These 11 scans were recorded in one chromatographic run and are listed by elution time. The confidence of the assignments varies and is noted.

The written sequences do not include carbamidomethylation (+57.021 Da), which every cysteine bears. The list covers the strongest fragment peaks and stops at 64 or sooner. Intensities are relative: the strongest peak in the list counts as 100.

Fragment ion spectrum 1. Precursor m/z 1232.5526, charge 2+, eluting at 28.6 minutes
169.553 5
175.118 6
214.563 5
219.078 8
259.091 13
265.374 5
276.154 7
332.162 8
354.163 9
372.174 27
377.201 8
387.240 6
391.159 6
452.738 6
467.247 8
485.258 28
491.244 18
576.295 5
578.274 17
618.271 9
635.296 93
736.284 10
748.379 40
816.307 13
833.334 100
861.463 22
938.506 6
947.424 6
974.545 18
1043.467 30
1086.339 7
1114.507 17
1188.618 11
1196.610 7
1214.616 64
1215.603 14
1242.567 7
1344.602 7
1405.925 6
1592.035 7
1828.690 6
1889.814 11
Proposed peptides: {"M[+15.9949]AITAASDTNQTQAPIPPCGSCR selected as M+1": 0.90}
Species: Flavobacterium johnsoniae
Order not shown by the fragments: M1-A2, T4-T12, P15-I16, P18-C22
Fragment annotation:
y1: 175.118
b2: 219.078
b3: 332.162
y6: 736.284
y7-NH3: 816.307
y7: 833.334
y9: 1043.467
y10: 1114.507
y11: 1242.567

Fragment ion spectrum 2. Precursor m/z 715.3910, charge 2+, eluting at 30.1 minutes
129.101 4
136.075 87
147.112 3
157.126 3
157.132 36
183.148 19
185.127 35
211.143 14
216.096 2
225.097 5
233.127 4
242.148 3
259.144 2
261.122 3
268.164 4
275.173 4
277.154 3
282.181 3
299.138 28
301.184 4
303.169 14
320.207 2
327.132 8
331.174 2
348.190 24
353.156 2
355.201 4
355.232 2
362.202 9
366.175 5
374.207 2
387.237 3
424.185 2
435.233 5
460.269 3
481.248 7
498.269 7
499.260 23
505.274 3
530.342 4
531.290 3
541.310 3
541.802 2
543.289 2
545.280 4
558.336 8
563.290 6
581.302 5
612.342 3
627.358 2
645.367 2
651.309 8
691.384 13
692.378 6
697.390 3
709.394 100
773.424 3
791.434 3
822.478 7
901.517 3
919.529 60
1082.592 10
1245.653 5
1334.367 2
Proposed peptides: {"AIYYPIPLHSQK": 0.99}
Species: Flavobacterium johnsoniae
Termini: one end was not made by the enzyme
Order not shown by the fragments: A1-I2
Fragment annotation:
y1-H2O: 129.101
Imm-Y: 136.075
y1: 147.112
a2: 157.132
PI-CO internal: 183.148
b2: 185.127
PI internal: 211.143
SQ internal: 216.096
HS internal: 225.097
YP-CO internal: 233.127
YP internal: 261.122
y2: 275.173
IY internal: 277.154
YY-CO internal: 299.138
YY internal: 327.132
b3: 348.190
HSQ internal: 353.156
y6²⁺: 355.201
y3: 362.202
YPI internal: 374.207
YYP internal: 424.185
PLHS internal: 435.233
y8²⁺: 460.269
y4-H2O: 481.248
y4: 499.260
y9²⁺: 541.802
PIPLH internal: 558.336
PLHSQ internal: 563.290
y5: 612.342
PIPLHS internal: 645.367
y6-H2O: 691.384
y6: 709.394
y7: 822.478
y8-H2O: 901.517
y8: 919.529
y9: 1082.592
y10: 1245.653

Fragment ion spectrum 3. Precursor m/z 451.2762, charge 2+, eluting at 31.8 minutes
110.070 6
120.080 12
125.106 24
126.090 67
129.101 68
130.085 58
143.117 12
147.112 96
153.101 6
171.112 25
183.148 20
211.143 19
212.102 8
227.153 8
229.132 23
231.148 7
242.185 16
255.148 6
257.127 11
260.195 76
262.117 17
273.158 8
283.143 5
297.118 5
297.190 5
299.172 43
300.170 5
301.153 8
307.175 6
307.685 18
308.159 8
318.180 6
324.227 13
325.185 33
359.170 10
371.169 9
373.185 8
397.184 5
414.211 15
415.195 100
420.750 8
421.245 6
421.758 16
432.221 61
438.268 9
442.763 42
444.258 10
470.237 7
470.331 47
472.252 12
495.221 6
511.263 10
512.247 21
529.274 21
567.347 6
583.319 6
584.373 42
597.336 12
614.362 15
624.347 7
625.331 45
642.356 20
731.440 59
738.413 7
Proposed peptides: {"[+42.0106]-KFNPILK": 0.60, "[+42.0106]-KFNPLLK": 0.30}
Fragment annotation (best match):
Imm-F: 120.080
y1-H2O: 129.101
y1-NH3: 130.085
a1: 143.117
y1: 147.112
b1: 171.112
PI-CO internal: 183.148
PI internal: 211.143
NP internal: 212.102
y4-NH3²⁺: 227.153
y2-H2O: 242.185
y2: 260.195
FN internal: 262.117
b2-H2O: 300.170
b2-NH3: 301.153
b2: 318.180
PIL internal: 324.227
NPI internal: 325.185
FNP internal: 359.170
b3-H2O: 414.211
b3-NH3: 415.195
b3: 432.221
NPIL internal: 438.268
precursor-NH3²⁺: 442.763
y4: 470.331
FNPI internal: 472.252
b4-H2O: 511.263
b4-NH3: 512.247
b4: 529.274
y5-NH3: 567.347
y5: 584.373
a5: 614.362
b5-H2O: 624.347
b5-NH3: 625.331
b5: 642.356
y6: 731.440
b6-NH3: 738.413

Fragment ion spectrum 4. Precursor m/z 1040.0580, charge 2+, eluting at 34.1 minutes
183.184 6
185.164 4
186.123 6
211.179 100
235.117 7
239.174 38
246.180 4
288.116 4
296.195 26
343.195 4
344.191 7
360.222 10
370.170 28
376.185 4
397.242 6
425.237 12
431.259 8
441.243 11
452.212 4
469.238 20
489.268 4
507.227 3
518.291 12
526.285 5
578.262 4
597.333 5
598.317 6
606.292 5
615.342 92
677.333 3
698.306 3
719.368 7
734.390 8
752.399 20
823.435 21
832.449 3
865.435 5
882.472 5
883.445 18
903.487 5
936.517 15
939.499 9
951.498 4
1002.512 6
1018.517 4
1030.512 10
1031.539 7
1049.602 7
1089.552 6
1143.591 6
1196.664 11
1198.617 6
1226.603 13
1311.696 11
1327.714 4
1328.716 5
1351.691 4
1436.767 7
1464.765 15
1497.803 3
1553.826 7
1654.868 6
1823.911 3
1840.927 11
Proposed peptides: {"[+26.0157]-IVGETGGKDFIIAHPSANVK": 0.90}
Species: Flavobacterium johnsoniae
Order not shown by the fragments: I1-V2, G6-K8, V19-K20
Fragment annotation:
GK internal: 186.123
a2: 211.179
HP internal: 235.117
b2: 239.174
y2: 246.180
GET internal: 288.116
b3: 296.195
y3-NH3: 343.195
TGGK internal: 344.191
y3: 360.222
PSAN internal: 370.170
DFI internal: 376.185
a4: 397.242
b4: 425.237
y4: 431.259
PSANV internal: 469.238
DFII internal: 489.268
y5: 518.291
b5: 526.285
y6-H2O: 597.333
y6-NH3: 598.317
y6: 615.342
y7-H2O: 734.390
y7: 752.399
y8: 823.435
b9-H2O: 865.435
b9: 883.445
y9: 936.517
a10: 1002.512
b10: 1030.512
precursor-NH3²⁺: 1031.539
y10: 1049.602
b11: 1143.591
y11: 1196.664
y12: 1311.696
b13: 1327.714
b13+i: 1328.716
b14: 1464.765
y15: 1553.826
y16: 1654.868
y18-NH3: 1823.911
y18: 1840.927

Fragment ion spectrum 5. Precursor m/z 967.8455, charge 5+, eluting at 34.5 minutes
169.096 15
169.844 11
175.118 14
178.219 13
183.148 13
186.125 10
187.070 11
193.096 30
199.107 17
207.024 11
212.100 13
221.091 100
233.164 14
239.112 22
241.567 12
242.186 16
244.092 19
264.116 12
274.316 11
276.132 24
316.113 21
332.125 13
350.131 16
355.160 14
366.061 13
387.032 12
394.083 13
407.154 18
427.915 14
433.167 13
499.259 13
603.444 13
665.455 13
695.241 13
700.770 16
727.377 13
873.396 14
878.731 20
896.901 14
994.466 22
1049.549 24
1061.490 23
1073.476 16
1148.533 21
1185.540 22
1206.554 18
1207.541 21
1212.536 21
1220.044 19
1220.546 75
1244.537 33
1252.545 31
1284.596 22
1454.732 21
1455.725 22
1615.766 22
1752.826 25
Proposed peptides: {"YGADSFQPIHTPAEGEEFLLKPM[+15.9949]NCPHHCEIYNVRPWSYK selected as M+1": 0.50}
Fragment annotation:
a2: 193.096
y3²⁺: 199.107
b2: 221.091
GAD internal: 244.092
EGE internal: 316.113
DSF internal: 350.131
PAEG internal: 355.160
b4: 407.154
y8: 1049.549
y16²⁺: 1073.476
y29³⁺: 1206.554
y19-CH4SO²⁺: 1220.546
y19²⁺: 1252.545
y11: 1454.732
y11+i: 1455.725

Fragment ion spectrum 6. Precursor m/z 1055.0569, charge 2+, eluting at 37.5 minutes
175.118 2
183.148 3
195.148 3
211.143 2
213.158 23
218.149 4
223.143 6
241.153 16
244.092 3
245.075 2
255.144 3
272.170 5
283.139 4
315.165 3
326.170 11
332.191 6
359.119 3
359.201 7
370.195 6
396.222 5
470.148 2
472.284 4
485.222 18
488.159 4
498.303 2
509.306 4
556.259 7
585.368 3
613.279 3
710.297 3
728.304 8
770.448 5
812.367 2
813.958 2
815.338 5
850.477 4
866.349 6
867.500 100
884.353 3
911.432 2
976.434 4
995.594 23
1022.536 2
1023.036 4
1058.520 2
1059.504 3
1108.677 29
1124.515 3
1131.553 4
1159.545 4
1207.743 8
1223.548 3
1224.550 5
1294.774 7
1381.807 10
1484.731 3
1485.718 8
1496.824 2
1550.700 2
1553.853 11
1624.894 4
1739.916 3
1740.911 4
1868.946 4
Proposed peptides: {"[+42.0106]-VVEDAGDSSVLKPGQIISPR": 0.90}
Species: Flavobacterium johnsoniae
Order not shown by the fragments: V1-V2, G14-Q15
Fragment annotation:
y1: 175.118
a2: 213.158
b2-H2O: 223.143
b2: 241.153
DAG internal: 244.092
ED internal: 245.075
y2-NH3: 255.144
y2: 272.170
PGQ internal: 283.139
DAGD internal: 359.119
y3: 359.201
b3: 370.195
PGQI internal: 396.222
y4: 472.284
b4: 485.222
PGQII internal: 509.306
b5: 556.259
y5: 585.368
b6: 613.279
b7-H2O: 710.297
b7: 728.304
y7: 770.448
b8: 815.338
y8-NH3: 850.477
y8: 867.500
b9-H2O: 884.353
y9: 995.594
y10: 1108.677
y11: 1207.743
y12: 1294.774
y13: 1381.807
y14: 1496.824
y15: 1553.853
y16: 1624.894
y17: 1739.916
y17+i: 1740.911
y18: 1868.946

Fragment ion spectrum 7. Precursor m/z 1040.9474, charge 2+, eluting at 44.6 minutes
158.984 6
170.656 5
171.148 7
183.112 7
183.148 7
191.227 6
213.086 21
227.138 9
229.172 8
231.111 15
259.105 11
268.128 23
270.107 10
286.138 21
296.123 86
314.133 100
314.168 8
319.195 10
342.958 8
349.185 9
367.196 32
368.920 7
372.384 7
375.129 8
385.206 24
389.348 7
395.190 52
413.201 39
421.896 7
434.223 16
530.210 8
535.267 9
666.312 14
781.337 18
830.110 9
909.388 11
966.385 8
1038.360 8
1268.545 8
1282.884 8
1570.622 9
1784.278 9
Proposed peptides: {"[+26.0157]-EGTVVDADDLMQDMTDTAK": 0.90}
Species: Flavobacterium johnsoniae
Order not shown by the fragments: E1-G2, V5-D8, D9-M11, T17-K19
Fragment annotation:
b2: 213.086
a3: 286.138
b3-H2O: 296.123
b3: 314.133
VVD internal: 314.168
y3: 319.195
MQD internal: 375.129
a4: 385.206
b4-H2O: 395.190
b4: 413.201
y4: 434.223
y5: 535.267
y6: 666.312
y7: 781.337
y8: 909.388
y11: 1268.545

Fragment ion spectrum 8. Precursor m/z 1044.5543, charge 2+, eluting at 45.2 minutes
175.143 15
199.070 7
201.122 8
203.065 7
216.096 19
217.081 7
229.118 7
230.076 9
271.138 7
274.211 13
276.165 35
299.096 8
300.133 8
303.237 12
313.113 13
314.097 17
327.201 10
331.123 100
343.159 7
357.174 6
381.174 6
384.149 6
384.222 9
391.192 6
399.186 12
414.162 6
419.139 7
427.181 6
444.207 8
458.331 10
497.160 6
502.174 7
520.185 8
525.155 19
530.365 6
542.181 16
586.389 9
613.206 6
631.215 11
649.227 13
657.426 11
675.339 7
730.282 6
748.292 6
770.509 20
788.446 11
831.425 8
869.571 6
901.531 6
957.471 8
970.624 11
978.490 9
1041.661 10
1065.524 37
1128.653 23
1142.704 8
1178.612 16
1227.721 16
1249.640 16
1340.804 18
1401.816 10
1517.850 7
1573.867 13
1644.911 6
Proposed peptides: no confident match

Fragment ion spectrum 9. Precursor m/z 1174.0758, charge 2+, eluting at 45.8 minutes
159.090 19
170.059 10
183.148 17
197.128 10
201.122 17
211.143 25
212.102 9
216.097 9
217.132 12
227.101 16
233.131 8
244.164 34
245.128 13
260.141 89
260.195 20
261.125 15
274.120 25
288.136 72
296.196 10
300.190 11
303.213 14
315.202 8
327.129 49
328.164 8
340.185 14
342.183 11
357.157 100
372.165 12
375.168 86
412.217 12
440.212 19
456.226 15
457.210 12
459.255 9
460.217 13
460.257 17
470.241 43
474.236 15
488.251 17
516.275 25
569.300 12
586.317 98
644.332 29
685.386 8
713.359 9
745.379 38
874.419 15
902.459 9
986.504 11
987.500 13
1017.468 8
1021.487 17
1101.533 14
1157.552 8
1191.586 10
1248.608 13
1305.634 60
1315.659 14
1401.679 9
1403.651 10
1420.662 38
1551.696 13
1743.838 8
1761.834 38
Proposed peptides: {"WGQSPFTNITLDWN[+0.9840]VPNDLK selected as M+1": 0.40, "WGQSPFTNITLDWNVPNDLK selected as M+2": 0.15}
Fragment annotation (best match):
Imm-W: 159.090
y2: 260.195
b3: 372.165
y5-NH3: 569.300
y5: 586.317
y6: 685.386
y8: 986.504
y8+i: 987.500
y9: 1101.533
y11: 1315.659

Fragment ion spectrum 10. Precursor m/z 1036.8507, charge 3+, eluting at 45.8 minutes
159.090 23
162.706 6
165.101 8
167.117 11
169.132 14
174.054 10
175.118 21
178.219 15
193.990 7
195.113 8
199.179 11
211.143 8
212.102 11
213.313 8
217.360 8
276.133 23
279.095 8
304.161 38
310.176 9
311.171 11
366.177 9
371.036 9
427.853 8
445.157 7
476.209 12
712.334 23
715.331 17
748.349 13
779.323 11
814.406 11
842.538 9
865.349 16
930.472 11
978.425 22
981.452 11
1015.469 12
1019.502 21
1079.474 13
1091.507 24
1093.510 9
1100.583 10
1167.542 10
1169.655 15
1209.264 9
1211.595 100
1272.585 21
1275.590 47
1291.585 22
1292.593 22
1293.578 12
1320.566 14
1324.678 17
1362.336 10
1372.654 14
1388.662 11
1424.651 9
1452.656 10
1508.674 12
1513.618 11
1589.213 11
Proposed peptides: {"SW[+31.9898]GLYDKVWQAGAILLPVNSVGVM[+15.9949]GDER": 0.30}
Fragment annotation:
Imm-W: 159.090
y1: 175.118
y2: 304.161
PVN internal: 311.171
b4: 476.209
b12²⁺: 712.334
y7-CH4SO: 715.331
y7: 779.323
b8: 981.452
y10-CH4SO: 1015.469
y10: 1079.474
b9: 1167.542
y12-CH4SO: 1211.595
y12: 1275.590
y13-CH4SO: 1324.678
y13: 1388.662

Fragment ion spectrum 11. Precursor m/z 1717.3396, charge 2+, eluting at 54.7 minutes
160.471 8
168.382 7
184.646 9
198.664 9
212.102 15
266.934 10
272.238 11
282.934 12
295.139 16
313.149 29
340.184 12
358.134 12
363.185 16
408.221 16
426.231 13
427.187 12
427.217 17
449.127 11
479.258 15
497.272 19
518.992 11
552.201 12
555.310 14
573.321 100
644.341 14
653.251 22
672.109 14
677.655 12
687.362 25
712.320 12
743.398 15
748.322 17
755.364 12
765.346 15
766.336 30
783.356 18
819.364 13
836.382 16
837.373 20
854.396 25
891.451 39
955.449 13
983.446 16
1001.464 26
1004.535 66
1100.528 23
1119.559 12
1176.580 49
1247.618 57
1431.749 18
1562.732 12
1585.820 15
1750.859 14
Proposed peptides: {"ADGNPNTLAFVGSPELVTAM[+15.9949]AIAGDLGFNPLTDK selected as M+1": 0.90}
Species: Flavobacterium johnsoniae
Order not shown by the fragments: A1-N4, P5-L8, G12-V17, T18-M20, A21-I22, G27-F28, P30-L31, T32-K34
Fragment annotation:
NP internal: 212.102
PNT-H2O internal: 295.139
PNT internal: 313.149
PEL internal: 340.184
b4: 358.134
y3: 363.185
PNTL internal: 426.231
SPEL internal: 427.217
PNTLA internal: 497.272
b6-NH3: 552.201
y5-H2O: 555.310
y5: 573.321
b7-NH3: 653.251
y6: 687.362
a8: 755.364
b8-H2O: 765.346
b8-NH3: 766.336
b8: 783.356
b9-H2O: 836.382
b9-NH3: 837.373
b9: 854.396
y8: 891.451
b10-H2O: 983.446
b10: 1001.464
y9: 1004.535
b11: 1100.528
y10: 1119.559
y11: 1176.580
y12: 1247.618
y14: 1431.749
y16-CH4SO: 1585.820
y17: 1750.859

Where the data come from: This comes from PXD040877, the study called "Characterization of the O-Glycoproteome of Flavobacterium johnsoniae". Sampled organism(s): Flavobacterium johnsoniae UW101. Digestion: trypsin. Tandem mass spectra were obtained on Orbitrap Fusion Lumos.